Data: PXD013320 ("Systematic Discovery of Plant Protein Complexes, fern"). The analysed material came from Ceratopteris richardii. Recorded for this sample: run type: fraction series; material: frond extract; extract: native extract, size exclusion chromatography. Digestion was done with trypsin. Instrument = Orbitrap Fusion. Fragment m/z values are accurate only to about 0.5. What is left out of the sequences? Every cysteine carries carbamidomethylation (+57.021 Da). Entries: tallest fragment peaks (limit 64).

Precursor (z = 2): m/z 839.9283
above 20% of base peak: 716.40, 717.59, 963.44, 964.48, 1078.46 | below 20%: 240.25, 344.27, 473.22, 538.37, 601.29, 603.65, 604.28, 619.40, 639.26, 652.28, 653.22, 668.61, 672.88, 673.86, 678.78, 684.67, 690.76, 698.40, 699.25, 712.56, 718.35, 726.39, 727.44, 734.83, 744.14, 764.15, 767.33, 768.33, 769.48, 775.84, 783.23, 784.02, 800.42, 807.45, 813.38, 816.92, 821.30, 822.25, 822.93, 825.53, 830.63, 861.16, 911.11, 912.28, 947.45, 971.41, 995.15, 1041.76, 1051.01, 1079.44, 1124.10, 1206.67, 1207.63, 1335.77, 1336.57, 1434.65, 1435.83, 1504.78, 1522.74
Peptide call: IMVEKDPVQTSFER
ID confidence: 99%
Mods: none
Molecular formula: C73H119N19O24S
Mass error: +1.5 ppm
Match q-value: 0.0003
Stretches of unproven order: T10-E13
Ion assignments: b3 (344.27); b4 (473.22); b5 (601.29); y10++ (603.65); y5 (639.26); b6-H2O (698.40); b6 (716.40); y6 (767.33); y13++ (783.23); b7 (813.38); p-H2O++ (830.63); b8 (912.28); y8 (963.44); y8 isotope (964.48); y9 (1078.46); y9 isotope (1079.44); y10 (1206.67); y10 isotope (1207.63); y11 (1335.77); y12 (1434.65); y12 isotope (1435.83); b13 (1504.78)